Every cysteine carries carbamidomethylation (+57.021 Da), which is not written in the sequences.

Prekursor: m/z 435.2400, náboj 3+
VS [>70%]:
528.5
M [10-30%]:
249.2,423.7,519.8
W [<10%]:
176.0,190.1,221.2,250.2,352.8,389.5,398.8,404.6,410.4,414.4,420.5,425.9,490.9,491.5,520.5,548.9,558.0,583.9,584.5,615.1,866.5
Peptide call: FTPGKGLKDAVNG
Probability correct: 0.90
Modifications: none
Molecular formula: C58H94N16O18
Precursor mass error: +3.8 ppm
Matched intensity: 72%
Backbone bonds with an ion: 3 of 12
Stretches of unproven order: F1-T2, P3-V11
What each peak is: y2 at 190.1; a2 at 221.2; b2 at 249.2; y11+++ at 352.8; b12-H2O+++ or b12-NH3+++ at 404.6; b12+++ at 410.4; y11++ at 528.5; b11-H2O++ at 548.9; b11++ at 558.0; b12++ at 615.1

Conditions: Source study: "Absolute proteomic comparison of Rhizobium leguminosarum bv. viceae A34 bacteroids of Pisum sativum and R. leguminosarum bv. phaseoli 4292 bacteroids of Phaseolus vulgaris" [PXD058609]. Recorded for this sample: material: root nodule bacteroids. The digest was prepared with trypsin. Spectra were acquired by CID fragmentation; the instrument was LTQ Orbitrap. Fragments were measured at unit resolution, so match them within 0.5 m/z.